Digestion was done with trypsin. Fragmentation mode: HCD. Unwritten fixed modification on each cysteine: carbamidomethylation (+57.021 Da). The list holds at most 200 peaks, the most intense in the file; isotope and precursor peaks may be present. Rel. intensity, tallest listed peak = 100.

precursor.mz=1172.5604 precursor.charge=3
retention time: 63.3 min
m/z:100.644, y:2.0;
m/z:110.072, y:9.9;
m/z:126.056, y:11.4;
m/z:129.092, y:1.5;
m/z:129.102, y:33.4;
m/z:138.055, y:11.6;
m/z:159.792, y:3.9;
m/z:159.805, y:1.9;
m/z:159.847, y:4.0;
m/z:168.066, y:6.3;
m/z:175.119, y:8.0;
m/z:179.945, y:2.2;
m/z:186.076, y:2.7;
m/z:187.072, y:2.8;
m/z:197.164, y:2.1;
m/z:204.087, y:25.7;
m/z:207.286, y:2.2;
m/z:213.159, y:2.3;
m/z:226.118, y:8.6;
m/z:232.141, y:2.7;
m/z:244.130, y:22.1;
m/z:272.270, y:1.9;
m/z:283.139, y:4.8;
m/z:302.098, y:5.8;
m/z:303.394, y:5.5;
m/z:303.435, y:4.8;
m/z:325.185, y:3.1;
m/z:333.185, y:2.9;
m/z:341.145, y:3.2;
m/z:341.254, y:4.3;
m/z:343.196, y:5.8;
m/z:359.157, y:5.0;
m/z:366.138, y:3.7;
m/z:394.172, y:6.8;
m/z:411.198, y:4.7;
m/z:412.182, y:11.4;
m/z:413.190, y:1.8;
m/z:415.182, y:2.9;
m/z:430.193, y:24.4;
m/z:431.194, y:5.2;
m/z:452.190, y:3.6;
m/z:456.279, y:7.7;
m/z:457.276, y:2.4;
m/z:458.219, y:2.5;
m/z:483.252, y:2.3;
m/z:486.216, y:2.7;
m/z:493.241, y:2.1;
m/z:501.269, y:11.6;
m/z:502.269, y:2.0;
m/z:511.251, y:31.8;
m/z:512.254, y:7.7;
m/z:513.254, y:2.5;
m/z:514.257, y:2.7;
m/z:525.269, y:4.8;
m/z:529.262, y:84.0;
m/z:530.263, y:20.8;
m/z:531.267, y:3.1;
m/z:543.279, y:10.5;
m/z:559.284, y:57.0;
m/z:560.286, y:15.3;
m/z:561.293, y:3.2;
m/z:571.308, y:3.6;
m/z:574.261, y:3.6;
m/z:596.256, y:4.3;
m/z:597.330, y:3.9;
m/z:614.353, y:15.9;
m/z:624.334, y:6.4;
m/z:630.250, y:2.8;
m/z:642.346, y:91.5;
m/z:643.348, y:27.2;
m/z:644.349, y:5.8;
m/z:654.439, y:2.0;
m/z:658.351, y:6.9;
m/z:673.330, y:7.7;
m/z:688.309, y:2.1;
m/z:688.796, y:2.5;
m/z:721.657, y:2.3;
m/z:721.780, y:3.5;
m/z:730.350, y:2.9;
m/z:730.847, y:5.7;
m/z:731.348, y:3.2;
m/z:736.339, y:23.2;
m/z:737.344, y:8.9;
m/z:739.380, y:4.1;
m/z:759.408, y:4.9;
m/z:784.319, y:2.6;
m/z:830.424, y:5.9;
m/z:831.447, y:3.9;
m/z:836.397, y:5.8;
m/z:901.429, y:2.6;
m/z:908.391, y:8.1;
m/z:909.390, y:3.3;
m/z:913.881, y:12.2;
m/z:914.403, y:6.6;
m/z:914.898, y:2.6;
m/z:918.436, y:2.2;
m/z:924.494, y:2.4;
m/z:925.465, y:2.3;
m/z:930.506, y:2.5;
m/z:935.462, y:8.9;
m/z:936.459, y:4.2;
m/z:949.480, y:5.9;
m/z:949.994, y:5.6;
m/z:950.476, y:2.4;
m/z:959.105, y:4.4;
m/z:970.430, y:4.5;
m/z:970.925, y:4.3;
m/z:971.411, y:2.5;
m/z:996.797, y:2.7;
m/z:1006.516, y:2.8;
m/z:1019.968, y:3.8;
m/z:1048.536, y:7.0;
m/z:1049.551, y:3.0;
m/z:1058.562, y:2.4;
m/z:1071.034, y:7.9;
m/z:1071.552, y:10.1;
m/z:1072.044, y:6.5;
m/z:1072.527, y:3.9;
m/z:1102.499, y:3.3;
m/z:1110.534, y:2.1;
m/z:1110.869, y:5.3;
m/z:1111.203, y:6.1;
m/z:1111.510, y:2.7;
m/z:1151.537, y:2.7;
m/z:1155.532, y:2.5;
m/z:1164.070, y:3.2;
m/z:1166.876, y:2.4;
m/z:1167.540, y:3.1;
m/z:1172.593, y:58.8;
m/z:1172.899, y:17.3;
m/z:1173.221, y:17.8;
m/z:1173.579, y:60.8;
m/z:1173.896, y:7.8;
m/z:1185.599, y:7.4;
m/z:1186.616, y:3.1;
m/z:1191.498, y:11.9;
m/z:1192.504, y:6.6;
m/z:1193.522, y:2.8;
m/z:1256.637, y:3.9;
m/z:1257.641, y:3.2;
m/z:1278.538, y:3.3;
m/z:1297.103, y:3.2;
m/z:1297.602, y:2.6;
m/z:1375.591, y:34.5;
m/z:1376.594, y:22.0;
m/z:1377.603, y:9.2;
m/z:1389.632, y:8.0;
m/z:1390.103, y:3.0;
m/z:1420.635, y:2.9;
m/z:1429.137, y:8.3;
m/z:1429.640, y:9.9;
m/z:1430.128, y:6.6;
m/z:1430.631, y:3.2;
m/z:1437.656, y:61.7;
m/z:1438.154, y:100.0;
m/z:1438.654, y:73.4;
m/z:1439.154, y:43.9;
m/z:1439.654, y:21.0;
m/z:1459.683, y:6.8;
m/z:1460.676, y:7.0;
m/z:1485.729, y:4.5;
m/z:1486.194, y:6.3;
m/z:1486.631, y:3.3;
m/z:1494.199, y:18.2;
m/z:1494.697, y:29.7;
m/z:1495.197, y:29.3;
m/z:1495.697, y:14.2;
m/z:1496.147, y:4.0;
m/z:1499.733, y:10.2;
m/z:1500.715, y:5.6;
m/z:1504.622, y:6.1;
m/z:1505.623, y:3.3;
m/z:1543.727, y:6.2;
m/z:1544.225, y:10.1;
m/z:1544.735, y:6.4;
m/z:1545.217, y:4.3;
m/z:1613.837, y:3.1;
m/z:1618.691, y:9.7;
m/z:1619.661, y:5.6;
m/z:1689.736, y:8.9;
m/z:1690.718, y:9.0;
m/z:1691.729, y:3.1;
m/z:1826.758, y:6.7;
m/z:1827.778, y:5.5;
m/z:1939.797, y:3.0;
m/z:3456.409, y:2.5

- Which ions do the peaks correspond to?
  175.119: y1, 736.339: y6, 908.391: y8, 1191.498: y11, 596.256: y11^2, 1278.538: y12, 1375.591: y13, 688.309: y13^2, 1504.622: y14, 1618.691: y15, 1689.736: y16, 1826.758: y17, 913.881: y17^2, 970.430: y18^2, 1019.968: y19^2, 1437.656: y26^2, 1494.199: y27^2, 1543.727: y28^2, 1110.534: y30^3, 187.072: b2, 302.098: b3, 430.193: b4, 529.262: b5, 642.346: b6, 739.380: b13^2, 949.480: b17^2, 1006.516: b18^2, 1071.034: b19^2, 1486.631: y14-H2O, 1429.137: y26-NH3^2, 412.182: b4-H2O, 511.251: b5-H2O, 624.334: b6-H2O, 730.847: b13-NH3^2, 501.269: a5, 614.353: a6, 1166.876: precursor-NH3^3, 213.159: internal VL, 244.130: internal DK, 283.139: internal PGQ, 341.145: internal NEP, 341.254: internal KVL, 343.196: internal DKV, 359.157: internal DDK, 411.198: internal PGQQ, 452.190: internal HANE, 456.279: internal DKVL, 525.269: internal YVYV, 574.261: internal PGQQY, 673.330: internal PGQQYV, 110.072: immonium H, 431.194: b4 isotope, 502.269: a5 isotope, 512.254: b5-H2O isotope, 513.254: b5-H2O 2nd isotope, 530.263: b5 isotope, 531.267: b5 2nd isotope, 643.348: b6 isotope, 644.349: b6 2nd isotope, 731.348: b13-NH3^2 isotope, 737.344: y6 isotope, 909.390: y8 isotope, 970.925: y18^2 isotope, 1110.869: y30^3 isotope, 1111.203: y30^3 2nd isotope, 1192.504: y11 isotope, 1376.594: y13 isotope, 1377.603: y13 2nd isotope, 1429.640: y26-NH3^2 isotope, 1438.154: y26^2 isotope, 1438.654: y26^2 2nd isotope, 1439.154: y26^2 3rd isotope, 1494.697: y27^2 isotope, 1495.197: y27^2 2nd isotope, 1495.697: y27^2 3rd isotope, 1505.623: y14 isotope, 1544.225: y28^2 isotope, 1544.735: y28^2 2nd isotope

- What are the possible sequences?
    ADDKVLPGQQYVYVLHANEPSPGEGDSNCVTR - confident